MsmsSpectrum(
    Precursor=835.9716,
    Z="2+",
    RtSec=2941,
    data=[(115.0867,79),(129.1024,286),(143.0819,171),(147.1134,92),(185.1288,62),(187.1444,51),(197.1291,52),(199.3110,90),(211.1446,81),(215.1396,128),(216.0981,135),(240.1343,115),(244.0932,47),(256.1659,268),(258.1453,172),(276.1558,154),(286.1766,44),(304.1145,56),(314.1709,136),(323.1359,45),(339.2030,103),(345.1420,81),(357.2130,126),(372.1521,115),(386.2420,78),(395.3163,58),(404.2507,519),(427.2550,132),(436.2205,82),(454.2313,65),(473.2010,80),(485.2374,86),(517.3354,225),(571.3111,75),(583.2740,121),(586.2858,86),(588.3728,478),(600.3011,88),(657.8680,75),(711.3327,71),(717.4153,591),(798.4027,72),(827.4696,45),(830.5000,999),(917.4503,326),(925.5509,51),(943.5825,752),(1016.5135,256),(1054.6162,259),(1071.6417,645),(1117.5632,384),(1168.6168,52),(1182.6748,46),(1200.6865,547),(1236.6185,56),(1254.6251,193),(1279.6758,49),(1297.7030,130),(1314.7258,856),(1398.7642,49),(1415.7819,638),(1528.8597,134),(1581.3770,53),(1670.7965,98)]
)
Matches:
1. AALTNEQIIEAIKEK (almost certain)
Modified residues: none | Theoretical neutral mass: 1669.9251 Da | Mass error: +2.2 ppm | Matched intensity: 81% | Backbone bonds with an ion: 13 of 14
Fragment annotation: y(7)+ at 830.50, y(11)+ at 1314.73, y(8)+ at 943.58, y(9)+ at 1071.64, y(12)+ at 1415.78, y(6)+ at 717.42, y(10)+ at 1200.69, y(3)+ at 404.25, y(5)+ at 588.37, y(1)-H2O+ at 129.10, b(3)+ at 256.17, y(9)-NH3+ at 1054.62, y(4)+ at 517.34, y(2)-H2O+ at 258.15, b(2)+ at 143.08, y(2)+ at 276.16, int(IEA) at 314.17, int(TN) at 216.10, y(13)+ at 1528.86, int(IIEA) at 427.26, y(11)-NH3+ at 1297.70, int(LT) at 215.14, b(4)+ at 357.21, b(6)-NH3+ at 583.27, int(NEQ) at 372.15, b(4)-H2O+ at 339.20, y(1)+ at 147.11, b(6)+ at 600.30, int(NEQI) at 485.24, int(TNE) at 345.14, int(TNEQ) at 473.20, a(2)+ at 115.09, y(3)-H2O+ at 386.24, y(11)++ at 657.87, b(7)-NH3+ at 711.33, b(5)-NH3+ at 454.23, int(AL) at 185.13, int(LT-H2O) at 197.13, int(LT-CO) at 187.14, int(NE) at 244.09, y(10)-H2O+ at 1182.67, int(ALT) at 286.18

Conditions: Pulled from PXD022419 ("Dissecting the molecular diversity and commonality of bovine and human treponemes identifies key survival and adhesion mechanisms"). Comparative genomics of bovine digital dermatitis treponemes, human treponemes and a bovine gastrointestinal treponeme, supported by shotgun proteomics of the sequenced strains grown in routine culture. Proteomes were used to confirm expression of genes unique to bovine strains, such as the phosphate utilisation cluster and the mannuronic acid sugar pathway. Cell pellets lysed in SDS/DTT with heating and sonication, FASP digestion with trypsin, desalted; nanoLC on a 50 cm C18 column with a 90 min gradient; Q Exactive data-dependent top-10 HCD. Experimental condition: organism: Treponema phagedenis; material: cell pellet. Digestion enzyme: trypsin. Instrument = Q Exactive.